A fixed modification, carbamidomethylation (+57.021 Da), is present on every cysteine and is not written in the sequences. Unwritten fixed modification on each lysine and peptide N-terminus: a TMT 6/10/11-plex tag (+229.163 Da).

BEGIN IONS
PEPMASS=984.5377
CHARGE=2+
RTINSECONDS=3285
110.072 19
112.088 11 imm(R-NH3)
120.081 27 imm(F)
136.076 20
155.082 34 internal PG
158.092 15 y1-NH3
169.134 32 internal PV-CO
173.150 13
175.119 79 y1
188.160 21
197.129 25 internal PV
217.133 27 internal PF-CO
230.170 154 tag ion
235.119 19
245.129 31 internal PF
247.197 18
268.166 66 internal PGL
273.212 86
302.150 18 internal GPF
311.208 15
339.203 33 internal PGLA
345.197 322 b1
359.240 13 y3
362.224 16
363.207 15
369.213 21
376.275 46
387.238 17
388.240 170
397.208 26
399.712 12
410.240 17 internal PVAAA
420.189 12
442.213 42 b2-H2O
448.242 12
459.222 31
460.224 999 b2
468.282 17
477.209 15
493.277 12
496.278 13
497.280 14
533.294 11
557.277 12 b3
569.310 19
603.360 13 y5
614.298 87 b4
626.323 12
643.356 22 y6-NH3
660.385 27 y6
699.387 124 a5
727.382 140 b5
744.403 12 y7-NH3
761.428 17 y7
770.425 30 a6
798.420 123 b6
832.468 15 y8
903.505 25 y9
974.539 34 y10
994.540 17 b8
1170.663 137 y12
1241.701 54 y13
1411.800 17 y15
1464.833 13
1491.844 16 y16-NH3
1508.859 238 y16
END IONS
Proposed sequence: DDPGLAPVAAATGPFLAR
Estimated probability: 0.99
Modifications: only the fixed ones
Formula: C86[13C]4H143N22[15N]O26
Theoretical neutral mass: 1967.0679 Da
Matched intensity: 81%
Backbone bonds with an ion: 14 of 17
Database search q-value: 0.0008
Source protein: Potassium voltage-gated channel subfamily A member 7 (Kcna7, Q17ST2)
Residues the ladder does not order: P7-V8, P14-F15, L16-A17

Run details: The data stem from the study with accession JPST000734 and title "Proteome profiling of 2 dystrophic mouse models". The sample comes from Mus musculus. The sample: strain: C57BL/6 background; material: tibialis anterior muscle; health: mixed: healthy and Duchenne muscular dystrophy models; time: 80 weeks of age; multiplexed genotypes: wild type, mdx, mdx52 (3 mice each); fraction: IEF fraction 16. Proteins were proteolysed with trypsin. Precursors were fragmented using HCD; instrument: Q Exactive.